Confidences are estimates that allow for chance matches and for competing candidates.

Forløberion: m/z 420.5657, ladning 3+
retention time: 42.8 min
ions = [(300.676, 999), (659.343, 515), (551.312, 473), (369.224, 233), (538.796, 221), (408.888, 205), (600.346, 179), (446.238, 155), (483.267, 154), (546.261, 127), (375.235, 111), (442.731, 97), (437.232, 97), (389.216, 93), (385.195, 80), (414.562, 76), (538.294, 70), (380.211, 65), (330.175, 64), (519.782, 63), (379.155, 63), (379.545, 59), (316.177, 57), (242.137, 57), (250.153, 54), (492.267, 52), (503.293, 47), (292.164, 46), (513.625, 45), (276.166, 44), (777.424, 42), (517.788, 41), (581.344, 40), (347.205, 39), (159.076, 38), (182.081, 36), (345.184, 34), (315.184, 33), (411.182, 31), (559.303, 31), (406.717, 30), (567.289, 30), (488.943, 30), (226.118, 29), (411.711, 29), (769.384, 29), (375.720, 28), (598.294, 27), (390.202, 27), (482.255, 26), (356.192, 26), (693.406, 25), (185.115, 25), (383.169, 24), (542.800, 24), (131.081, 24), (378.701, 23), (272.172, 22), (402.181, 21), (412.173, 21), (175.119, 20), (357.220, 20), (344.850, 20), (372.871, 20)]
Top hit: SASAHLPLNPPR, secure
Chemical formula: C55H90N18O16
Monoisotopic mass: 1258.6782 Da
Precursor mass error: -2.3 ppm
Cleavages seen: 6 of 11
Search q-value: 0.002
Protein match: Histone-lysine N-methyltransferase 2C (Kmt2c, Q8BRH4)
Organism: Mus musculus
Specificity: one end was not made by the enzyme
Residues the ladder does not order: S1-A2, S3-L6, P7-L8
Assignments:
| m/z | ion |
|---|---|
| 131.081 | a2+ |
| 159.076 | b2+ |
| 175.119 | y1+ |
| 185.115 | y3++ |
| 242.137 | y4++ |
| 272.172 | y2+ |
| 347.205 | y6++ |
| 369.224 | y3+ |
| 380.211 | b8-H2O++ |
| 389.216 | b8++ |
| 414.562 | parent-H2O+++ |
| 437.232 | b9-H2O++ |
| 446.238 | b9++ |
| 483.267 | y4+ |
| 542.800 | y10-NH3++ |
| 551.312 | y10++ |
| 567.289 | b6+ |
| 693.406 | y6+ |
| 777.424 | b8+ |

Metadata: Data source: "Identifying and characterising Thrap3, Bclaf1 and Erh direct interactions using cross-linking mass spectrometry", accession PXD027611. Sample from Mus musculus. Sample conditions: strain: mouse embryonic stem cells; material: nuclear extract; treatment: DSSO cross-linking; extract: anti-ARID1A immunoprecipitation, high-pH reversed-phase fractionated. The proteins were cleaved with trypsin. Instrument used: Orbitrap Fusion Lumos. Fragmentation used: CID.